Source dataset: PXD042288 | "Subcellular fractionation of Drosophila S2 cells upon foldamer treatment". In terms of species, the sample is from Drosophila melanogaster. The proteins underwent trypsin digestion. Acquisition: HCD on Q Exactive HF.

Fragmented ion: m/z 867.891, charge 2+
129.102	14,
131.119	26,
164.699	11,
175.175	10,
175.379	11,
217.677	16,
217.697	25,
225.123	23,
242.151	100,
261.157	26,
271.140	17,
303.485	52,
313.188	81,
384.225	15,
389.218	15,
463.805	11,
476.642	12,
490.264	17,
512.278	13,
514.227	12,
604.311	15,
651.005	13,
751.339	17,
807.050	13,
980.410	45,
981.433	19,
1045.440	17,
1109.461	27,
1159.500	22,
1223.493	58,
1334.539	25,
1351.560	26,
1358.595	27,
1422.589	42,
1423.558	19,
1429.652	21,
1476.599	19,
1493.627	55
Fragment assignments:
y2 +NK 261.16
y3 +Q 389.22
y4 +T 490.26
y5 +N 604.31
y6 +M(+15.99) 751.34
y8 +ND 980.41
y9 +E 1109.46
y10 +N 1223.49
y11 +Q 1351.56
y12 +A 1422.59
y13 +A 1493.63
b2 +LQ 242.15
b3 +A 313.19
b4 +A 384.23
b5 +Q 512.28
y1-H2O 129.10
y10-CH4SO 1159.50
y11-NH3 1334.54
y12-CH4SO 1358.60
y13-NH3 1476.60
b2-NH3 225.12
internal QAA 271.14
Candidate: LQAAQNENDM(+15.99)NTQNK, firm, 99%
Modified residues: oxidation on M10; Calculated mass: 1733.7639 Da; Intensity explained: 71%; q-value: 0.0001; From protein: Isoform C of PDZ and LIM domain protein Zasp (Zasp52, A1ZA47-3); Position in protein: 542-556; Organism: Drosophila melanogaster; Neutral mass: 1733.767 Da